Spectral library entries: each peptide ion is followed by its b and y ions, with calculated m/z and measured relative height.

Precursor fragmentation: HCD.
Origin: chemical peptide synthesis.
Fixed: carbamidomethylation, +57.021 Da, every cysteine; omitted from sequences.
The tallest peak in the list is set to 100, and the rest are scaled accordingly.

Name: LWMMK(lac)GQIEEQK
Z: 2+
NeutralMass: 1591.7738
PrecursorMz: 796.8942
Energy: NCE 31
mzs: [300.171, 831.421, 1162.577, 1293.618, 1031.537, 533.257, 431.211, 147.113, 275.171, 647.312, 774.399, 646.341, 516.272, 404.214, 562.252, 762.368, 410.198, 947.448, 1189.574, 581.792, 1479.697, 819.389, 740.352]
intensities: [100, 54, 39, 38, 34, 26, 21, 16, 16, 13, 12, 11, 10, 10, 7, 4, 4, 3, 1, 1, 1, 1, 1]
annotation: ["b2", "y7", "y9", "y10", "y8", "y4", "b3", "y1", "y2", "y10 2+", "y6", "y5", "y8 2+", "y3", "b4", "b5", "b6 2+", "b7", "b9", "y9 2+", "y11", "b6", "y11 2+"]

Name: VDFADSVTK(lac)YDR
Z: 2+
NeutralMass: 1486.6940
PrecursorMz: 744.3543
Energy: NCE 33
mzs: [1055.500, 754.373, 940.473, 1126.537, 175.119, 215.103, 853.441, 362.171, 1273.606, 653.325, 453.209, 1388.633, 290.146, 433.208, 548.235, 635.267, 637.307]
intensities: [100, 76, 70, 64, 36, 35, 30, 25, 23, 21, 19, 15, 10, 4, 3, 2, 1]
annotation: ["y8", "y5", "y7", "y9", "y1", "b2", "y6", "b3", "y10", "y4", "y3", "y11", "y2", "b4", "b5", "b6", "y10 2+"]

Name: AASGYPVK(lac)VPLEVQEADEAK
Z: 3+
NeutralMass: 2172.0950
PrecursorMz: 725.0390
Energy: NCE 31
mzs: [1228.606, 662.299, 1018.469, 147.113, 143.081, 646.320, 889.426, 218.150, 450.198, 462.219, 790.358, 533.257, 945.504, 664.341, 614.806, 846.436, 287.135, 230.114, 445.217, 347.193, 862.459, 547.251, 423.721, 395.682, 1131.553, 1527.790, 943.991, 1327.674, 267.132, 820.930, 1284.683, 642.845, 1155.641, 756.409, 1826.917, 1051.536, 972.502, 578.324, 692.380]
intensities: [100, 74, 71, 64, 58, 50, 50, 46, 45, 42, 41, 41, 36, 33, 32, 31, 25, 25, 24, 19, 19, 18, 16, 11, 11, 11, 7, 5, 4, 4, 3, 3, 3, 2, 2, 1, 1, 1, 1]
annotation: ["y11", "y6", "y9", "y1", "b2", "b7", "y8", "y2", "b5", "y4", "y7", "y5", "b9", "y12 2+", "y11 2+", "b8", "b4", "b3", "y8 2+", "y3", "y15 2+", "b6", "b8 2+", "y7 2+", "y10", "y13", "y16 2+", "y12", "y5 2+", "b15 2+", "b12", "b12 2+", "b11", "b14 2+", "b17", "y19 2+", "y17 2+", "b11 2+", "b13 2+"]

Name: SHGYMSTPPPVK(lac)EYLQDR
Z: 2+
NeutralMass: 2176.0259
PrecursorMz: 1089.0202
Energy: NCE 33
mzs: [1413.737, 225.098, 445.183, 282.120, 175.119, 1316.684, 576.224, 1601.817, 1219.632, 694.352, 707.372, 658.846, 1514.785, 764.303, 1732.857, 1952.942]
intensities: [100, 45, 32, 29, 27, 22, 19, 18, 13, 12, 11, 11, 10, 9, 8, 7]
annotation: ["y11", "b2", "b4", "b3", "y1", "y10", "b5", "y13", "y9", "y5", "y11 2+", "y10 2+", "y12", "b7", "y14", "y16"]

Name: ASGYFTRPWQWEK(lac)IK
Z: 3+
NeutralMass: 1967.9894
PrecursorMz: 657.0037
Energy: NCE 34
mzs: [216.098, 795.925, 722.391, 905.967, 147.113, 877.457, 159.076, 260.197, 460.313, 949.483, 1186.625, 775.435, 589.356, 671.867, 1194.569, 379.161, 903.493]
intensities: [100, 49, 32, 30, 30, 15, 15, 13, 12, 11, 8, 8, 6, 5, 3, 2, 2]
annotation: ["b3", "y11 2+", "y10 2+", "y13 2+", "y1", "y12 2+", "b2", "y2", "y3", "y14 2+", "y8", "y5", "y4", "y9 2+", "b10", "b4", "y6"]

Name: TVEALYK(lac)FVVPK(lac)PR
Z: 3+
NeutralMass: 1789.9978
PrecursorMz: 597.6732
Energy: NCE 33
mzs: [569.341, 668.409, 914.546, 767.477, 201.123, 175.119, 285.174, 677.350, 272.172, 877.467, 514.287, 401.203, 1114.662, 330.166]
intensities: [100, 28, 22, 19, 15, 12, 10, 10, 9, 8, 6, 5, 4, 3]
annotation: ["y4", "y5", "y7", "y6", "b2", "y1", "y4 2+", "b6", "y2", "b7", "b5", "b4", "y8", "b3"]

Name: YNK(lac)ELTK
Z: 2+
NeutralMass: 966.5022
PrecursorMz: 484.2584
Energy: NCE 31
mzs: [804.446, 690.403, 147.113, 248.160, 278.114, 490.287, 361.245, 478.230, 607.272, 402.727, 345.705, 720.356, 821.404, 304.140, 360.682]
intensities: [100, 90, 53, 39, 27, 27, 26, 12, 9, 8, 6, 5, 2, 1, 1]
annotation: ["y6", "y5", "y1", "y2", "b2", "y4", "y3", "b3", "b4", "y6 2+", "y5 2+", "b5", "b6", "b4 2+", "b5 2+"]

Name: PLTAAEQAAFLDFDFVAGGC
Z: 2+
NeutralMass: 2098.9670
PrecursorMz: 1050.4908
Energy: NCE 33
mzs: [179.048, 236.070, 211.144, 364.129, 293.091, 383.229, 312.192, 711.367, 1490.716, 782.404, 454.266]
intensities: [100, 66, 61, 45, 45, 37, 33, 31, 28, 24, 22]
annotation: ["y1", "y2", "b2", "y4", "y3", "b4", "b3", "b7", "b14", "b8", "b5"]

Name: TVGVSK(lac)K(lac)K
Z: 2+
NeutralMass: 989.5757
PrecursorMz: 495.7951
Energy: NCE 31
mzs: [790.467, 201.123, 634.377, 258.145, 347.229, 733.445, 547.345, 147.113, 644.361, 445.271, 357.213, 889.535, 444.245, 395.737, 317.692, 367.226, 844.477]
intensities: [100, 42, 27, 13, 11, 5, 4, 4, 4, 3, 3, 2, 2, 1, 1, 1, 1]
annotation: ["y6", "b2", "y4", "b3", "y2", "y5", "y3", "y1", "b6", "y7 2+", "b4", "y7", "b5", "y6 2+", "y4 2+", "y5 2+", "b7"]

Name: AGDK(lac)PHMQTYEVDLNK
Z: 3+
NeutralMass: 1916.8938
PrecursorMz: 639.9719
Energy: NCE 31
mzs: [261.156, 737.853, 129.066, 147.113, 717.378, 374.240, 923.936, 489.267, 895.425, 244.093, 981.489, 541.262, 689.327, 271.134, 588.335, 444.209, 1109.547, 469.213, 1038.467, 519.737, 1474.699, 359.193, 1240.588, 809.361, 339.664, 715.324, 837.911, 131.081, 294.671, 1201.531, 937.420, 1657.753, 886.401, 1330.573]
intensities: [100, 92, 70, 63, 54, 47, 39, 39, 36, 36, 32, 29, 28, 28, 28, 20, 17, 14, 13, 13, 10, 10, 9, 9, 8, 5, 5, 4, 4, 3, 3, 2, 1, 1]
annotation: ["y2", "y12 2+", "b2", "y1", "y6", "y3", "y15 2+", "y4", "y14 2+", "b3", "y8", "b5", "y11 2+", "b5 2+", "y5", "b4", "y9", "b8 2+", "b9", "b9 2+", "y12", "y6 2+", "y10", "b7", "b6 2+", "b12 2+", "y13 2+", "y2 2+", "y5 2+", "b10", "b8", "b14", "b15 2+", "b11"]

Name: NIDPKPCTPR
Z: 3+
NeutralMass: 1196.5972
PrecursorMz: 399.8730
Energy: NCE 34
mzs: [630.303, 315.655, 428.229, 272.172, 533.250, 379.703, 175.119, 373.219, 758.398, 228.134, 855.451, 343.161, 136.589, 485.742]
intensities: [100, 13, 10, 7, 7, 6, 6, 5, 4, 2, 1, 1, 1, 1]
annotation: ["y5", "y5 2+", "y7 2+", "y2", "y4", "y6 2+", "y1", "y3", "y6", "b2", "y7", "b3", "y2 2+", "y8 2+"]

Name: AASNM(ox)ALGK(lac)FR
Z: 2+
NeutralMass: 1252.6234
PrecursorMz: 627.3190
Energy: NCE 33
mzs: [579.325, 763.446, 692.409, 143.081, 175.119, 322.187, 910.482, 522.303, 1111.556, 230.114, 1024.524, 491.192, 455.744, 344.156]
intensities: [100, 84, 72, 31, 26, 21, 16, 11, 7, 7, 6, 5, 5, 3]
annotation: ["y4", "y6", "y5", "b2", "y1", "y2", "y7", "y3", "y9", "b3", "y8", "b5", "y7 2+", "b4"]

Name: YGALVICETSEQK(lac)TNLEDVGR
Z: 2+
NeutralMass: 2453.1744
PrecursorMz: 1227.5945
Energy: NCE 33
mzs: [292.129, 331.209, 405.213, 221.092, 504.282, 232.140, 1548.750, 903.453, 1103.569, 1447.702, 446.236, 2008.953, 1231.628, 1677.793, 802.405, 1360.670, 175.119, 575.278, 688.362]
intensities: [100, 58, 49, 41, 34, 34, 32, 31, 30, 29, 28, 23, 22, 19, 18, 16, 16, 12, 11]
annotation: ["b3", "y3", "b4", "b2", "b5", "y2", "y13", "y8", "y9", "y12", "y4", "b17", "y10", "y14", "y7", "y11", "y1", "y5", "y6"]

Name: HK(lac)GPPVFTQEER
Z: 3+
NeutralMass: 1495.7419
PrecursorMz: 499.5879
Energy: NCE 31
mzs: [175.119, 662.310, 395.204, 246.632, 809.379, 338.182, 492.257, 561.263, 688.378, 295.158, 304.162, 589.309, 405.193, 835.446, 454.727, 331.659, 281.135, 597.301]
intensities: [100, 27, 25, 20, 16, 13, 13, 12, 11, 10, 7, 6, 5, 4, 2, 2, 1, 1]
annotation: ["y1", "y5", "b3", "b4 2+", "y6", "b2", "b4", "y4", "b6", "b5 2+", "y2", "b5", "y6 2+", "b7", "y7 2+", "y5 2+", "y4 2+", "b10 2+"]